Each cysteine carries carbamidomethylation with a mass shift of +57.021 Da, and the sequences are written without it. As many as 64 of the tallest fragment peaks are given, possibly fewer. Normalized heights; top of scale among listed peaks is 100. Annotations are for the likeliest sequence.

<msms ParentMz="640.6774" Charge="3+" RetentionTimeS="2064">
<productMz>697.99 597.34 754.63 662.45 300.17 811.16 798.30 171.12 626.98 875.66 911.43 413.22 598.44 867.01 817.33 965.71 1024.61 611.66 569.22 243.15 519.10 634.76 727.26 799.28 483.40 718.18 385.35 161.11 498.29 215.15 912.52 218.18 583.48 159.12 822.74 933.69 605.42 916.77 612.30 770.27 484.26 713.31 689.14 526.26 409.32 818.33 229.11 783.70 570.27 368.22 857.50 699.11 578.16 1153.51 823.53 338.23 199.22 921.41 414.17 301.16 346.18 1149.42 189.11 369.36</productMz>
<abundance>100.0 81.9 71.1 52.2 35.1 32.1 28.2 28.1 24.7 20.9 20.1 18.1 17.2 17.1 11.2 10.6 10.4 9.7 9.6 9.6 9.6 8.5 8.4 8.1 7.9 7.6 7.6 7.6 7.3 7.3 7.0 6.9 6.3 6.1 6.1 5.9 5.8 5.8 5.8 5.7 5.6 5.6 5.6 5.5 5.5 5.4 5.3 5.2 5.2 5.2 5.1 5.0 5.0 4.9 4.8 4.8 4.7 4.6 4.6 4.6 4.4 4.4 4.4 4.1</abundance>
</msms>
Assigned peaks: {"171.12": "b_2", "218.18": "y_2", "300.17": "b_3", "346.18": "y_3", "413.22": "b_4", "414.17": "b_4 iso1", "498.29": "a_5", "519.10": "y_10++", "526.26": "b_5", "583.48": "y_11++", "597.34": "y_6 or b_6", "626.98": "y_12++", "634.76": "p-H2O+++", "662.45": "y_13++ or b_13++", "697.99": "y_14++", "754.63": "y_15++", "811.16": "y_16++", "875.66": "y_17++", "965.71": "y_9", "1024.61": "a_11"}
Rank 1: GLELLAASEAPRDPPGQAK
Estimated confidence: 99%
Not ruled out: none in contention
Molecular formula: C83H138N24O28
Monoisotopic mass: 1919.0112 Da
Precursor error: -0.5 ppm
Bond coverage: 10 of 18
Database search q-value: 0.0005
Protein: Active regulator of SIRT1 (RPS19BP1, Q86WX3)
Residues: 9-27
Protein's organism: Homo sapiens
Observed mass: 1919.010 Da

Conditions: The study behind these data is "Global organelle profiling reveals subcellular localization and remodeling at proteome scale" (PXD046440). Organisms in this study: Homo sapiens and Human coronavirus OC43. Experimental condition: strain: HEK293; material: cells. Peptides were produced with trypsin as the protease. Setup: Orbitrap Fusion Lumos, HCD. Fragment tolerance: 0.5 m/z.